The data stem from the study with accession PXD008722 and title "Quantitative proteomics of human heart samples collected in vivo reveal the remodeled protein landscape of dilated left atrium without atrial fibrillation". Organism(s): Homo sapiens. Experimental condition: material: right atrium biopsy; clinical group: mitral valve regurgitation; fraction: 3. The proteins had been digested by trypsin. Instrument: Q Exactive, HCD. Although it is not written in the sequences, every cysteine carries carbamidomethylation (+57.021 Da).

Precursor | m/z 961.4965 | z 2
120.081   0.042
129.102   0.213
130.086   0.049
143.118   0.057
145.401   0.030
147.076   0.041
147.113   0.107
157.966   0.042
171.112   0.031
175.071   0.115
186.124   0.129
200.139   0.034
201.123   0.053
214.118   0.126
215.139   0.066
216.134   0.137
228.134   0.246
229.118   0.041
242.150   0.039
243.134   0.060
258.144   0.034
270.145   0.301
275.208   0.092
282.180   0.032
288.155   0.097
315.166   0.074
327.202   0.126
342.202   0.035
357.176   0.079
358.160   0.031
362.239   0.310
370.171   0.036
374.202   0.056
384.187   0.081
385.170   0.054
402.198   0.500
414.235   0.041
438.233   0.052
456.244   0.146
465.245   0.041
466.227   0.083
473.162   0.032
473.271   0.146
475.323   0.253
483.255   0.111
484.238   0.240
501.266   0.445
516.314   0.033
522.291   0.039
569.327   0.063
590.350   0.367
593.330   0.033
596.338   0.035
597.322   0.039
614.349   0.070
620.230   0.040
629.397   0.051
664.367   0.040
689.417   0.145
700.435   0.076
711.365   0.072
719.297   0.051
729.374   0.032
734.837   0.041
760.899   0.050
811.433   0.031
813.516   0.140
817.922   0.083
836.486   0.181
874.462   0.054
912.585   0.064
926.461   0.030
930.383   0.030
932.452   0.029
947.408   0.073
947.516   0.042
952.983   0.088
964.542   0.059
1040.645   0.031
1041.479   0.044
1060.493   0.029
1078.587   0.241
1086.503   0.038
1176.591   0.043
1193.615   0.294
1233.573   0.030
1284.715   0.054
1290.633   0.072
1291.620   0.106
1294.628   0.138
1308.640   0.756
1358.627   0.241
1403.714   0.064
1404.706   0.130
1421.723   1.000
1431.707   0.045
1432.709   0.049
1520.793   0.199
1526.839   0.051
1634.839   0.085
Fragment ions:
- 147.113: y1
- 275.208: y2
- 362.239: y3
- 475.323: y4
- 590.350: y5
- 689.417: y6
- 836.486: y7
- 964.542: y8
- 1078.587: y9
- 1193.615: y10
- 1308.640: y11
- 1421.723: y12
- 711.365: y12++
- 1520.793: y13
- 760.899: y13++
- 1634.839: y14
- 817.922: y14++
- 874.462: y15++
- 175.071: b2
- 288.155: b3
- 402.198: b4
- 501.266: b5
- 614.349: b6
- 729.374: b7
- 1086.503: b10
- 1233.573: b11
- 129.102: y1-H2O
- 130.086: y1-NH3
- 947.516: y8-NH3
- 1176.591: y10-NH3
- 1290.633: y11-H2O
- 1291.620: y11-NH3
- 1403.714: y12-H2O
- 1404.706: y12-NH3
- 270.145: b3-H2O
- 384.187: b4-H2O
- 385.170: b4-NH3
- 483.255: b5-H2O
- 484.238: b5-NH3
- 596.338: b6-H2O
- 147.076: a2
- 374.202: a4
- 473.271: a5
- 952.983: precursor-NH3++
- 186.124: internal NV-CO
- 200.139: internal LN-CO
- 201.123: internal SL
- 214.118: internal NV
- 216.134: internal SK
- 228.134: internal LN
- 229.118: internal LD
- 315.166: internal SLN
- 327.202: internal LNV
- 414.235: internal SLNV
- 473.162: internal DDNQ
- 120.081: imm F
Ranked matches: {"SSLNVLDDNQFVDISKK": "secure"}
PTMs: none; Calculated mass: 1920.9793 Da; Precursor mass error: -0.4 ppm; Matched intensity: 78%; Backbone bonds with an ion: 15 of 16; Organism: Homo sapiens; Precursor neutral mass: 1920.978 Da; Residues whose order the peaks leave open: none